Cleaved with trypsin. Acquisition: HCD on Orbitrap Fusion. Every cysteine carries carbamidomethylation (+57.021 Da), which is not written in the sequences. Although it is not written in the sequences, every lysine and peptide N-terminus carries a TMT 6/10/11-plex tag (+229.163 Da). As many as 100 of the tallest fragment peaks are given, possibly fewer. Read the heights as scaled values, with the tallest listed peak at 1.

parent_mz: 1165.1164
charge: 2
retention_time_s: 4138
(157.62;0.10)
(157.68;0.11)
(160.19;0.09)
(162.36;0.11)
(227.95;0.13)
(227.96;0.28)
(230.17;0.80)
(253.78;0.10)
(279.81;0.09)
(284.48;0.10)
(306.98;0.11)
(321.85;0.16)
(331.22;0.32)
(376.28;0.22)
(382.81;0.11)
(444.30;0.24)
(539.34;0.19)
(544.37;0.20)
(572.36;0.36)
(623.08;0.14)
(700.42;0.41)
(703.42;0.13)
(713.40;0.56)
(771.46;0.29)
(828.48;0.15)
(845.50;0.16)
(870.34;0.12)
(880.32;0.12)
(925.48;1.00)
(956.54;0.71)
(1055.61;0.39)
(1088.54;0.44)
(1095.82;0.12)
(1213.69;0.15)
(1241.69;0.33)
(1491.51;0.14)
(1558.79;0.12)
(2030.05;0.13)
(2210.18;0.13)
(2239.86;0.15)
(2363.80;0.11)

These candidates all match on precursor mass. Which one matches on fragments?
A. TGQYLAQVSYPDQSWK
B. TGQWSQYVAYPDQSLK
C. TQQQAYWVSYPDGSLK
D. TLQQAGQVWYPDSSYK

Option D, TLQQAGQVWYPDSSYK. How many b and y ions does each candidate match? 2 for A, 2 for B, 3 for C and 15 for D.

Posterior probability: 99%
Annotated peaks:
y6 925.48
cleaved tag 230.17
b7 956.54
y4 713.40
y7 1088.54
b4 700.42
b8 1055.61
b3 572.36
b9 1241.69
b1 331.22
b5 771.46
b2 444.30
y1 376.28
a3 544.37
y2 539.34
a9 1213.69
b6 828.48
y11 1558.79